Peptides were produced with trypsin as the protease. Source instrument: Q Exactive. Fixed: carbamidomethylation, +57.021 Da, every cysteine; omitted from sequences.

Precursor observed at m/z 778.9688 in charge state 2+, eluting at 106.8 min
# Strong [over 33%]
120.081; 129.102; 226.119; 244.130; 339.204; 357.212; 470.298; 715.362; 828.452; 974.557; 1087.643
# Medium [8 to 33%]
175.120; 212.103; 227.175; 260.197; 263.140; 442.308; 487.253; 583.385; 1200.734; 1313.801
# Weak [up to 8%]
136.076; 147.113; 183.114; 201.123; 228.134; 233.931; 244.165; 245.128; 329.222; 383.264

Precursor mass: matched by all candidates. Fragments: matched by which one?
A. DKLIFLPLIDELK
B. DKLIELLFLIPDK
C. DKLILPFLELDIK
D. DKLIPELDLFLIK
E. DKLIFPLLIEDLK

The answer is C, DKLILPFLELDIK.

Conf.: 0.99
Ions assigned:
120.081,imm(F)
129.102,y1-H2O
147.113,y1
226.119,b2-H2O
227.175,int LI
244.130,b2
245.128,int PF
260.197,y2
329.222,a3
339.204,b3-H2O
357.212,b3
470.298,b4
487.253,int PFLE
583.385,b5
715.362,int PFLELD
974.557,y8
1087.643,y9
1200.734,y10
1313.801,y11